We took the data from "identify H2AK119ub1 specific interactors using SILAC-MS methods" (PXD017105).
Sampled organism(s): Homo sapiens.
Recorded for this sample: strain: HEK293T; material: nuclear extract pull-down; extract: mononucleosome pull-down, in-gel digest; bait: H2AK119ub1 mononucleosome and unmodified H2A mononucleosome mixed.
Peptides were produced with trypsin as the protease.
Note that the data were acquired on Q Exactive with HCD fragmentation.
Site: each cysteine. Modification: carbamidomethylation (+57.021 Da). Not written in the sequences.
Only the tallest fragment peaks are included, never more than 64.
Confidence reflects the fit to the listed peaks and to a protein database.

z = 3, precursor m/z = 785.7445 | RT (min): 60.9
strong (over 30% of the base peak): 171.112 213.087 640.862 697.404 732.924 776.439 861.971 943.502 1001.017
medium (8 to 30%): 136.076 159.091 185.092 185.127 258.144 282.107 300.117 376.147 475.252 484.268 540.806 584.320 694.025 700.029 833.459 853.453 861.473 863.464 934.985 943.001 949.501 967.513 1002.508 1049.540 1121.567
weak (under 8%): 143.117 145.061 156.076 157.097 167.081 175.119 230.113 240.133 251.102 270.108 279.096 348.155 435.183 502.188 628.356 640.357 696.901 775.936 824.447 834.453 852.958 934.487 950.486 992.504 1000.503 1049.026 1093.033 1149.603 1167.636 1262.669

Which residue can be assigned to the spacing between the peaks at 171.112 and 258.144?
Peak-to-peak difference 87.032; matches serine (S), residue mass 87.032.

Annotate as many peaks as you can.
imm(Y) = 136.076, a2 = 143.117, int GS = 145.061, int SP-CO = 157.097, int SP-H2O = 167.081, b2 = 171.112, int SP = 185.092, y1 = 185.127, int PD = 213.087, b3-H2O = 240.133, int DY-CO = 251.102, b3 = 258.144, int DY = 279.096, int SPD-H2O = 282.107, int SPD = 300.117, int PDY = 376.147, y9++ = 540.806, y10++ = 584.320, y11++ = 640.862, y12++ = 697.404, y19+++ = 700.029, y13++ = 732.924, y14++ = 776.439, y15++ = 833.459, y16-H2O++ = 852.958, y16++ = 861.971, y17-NH3++ = 934.985, y17++ = 943.502, y8-H2O = 949.501, y8-NH3 = 950.486, y8 = 967.513, y18-NH3++ = 992.504, y18++ = 1001.017, y19++ = 1049.540, y21++ = 1121.567, y10 = 1167.636

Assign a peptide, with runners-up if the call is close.
LGSPDYGNSALLSLPGYR[Label:13C(6)15N(4)]PTTR[Label:13C(6)15N(4)]
How sure: high, 99%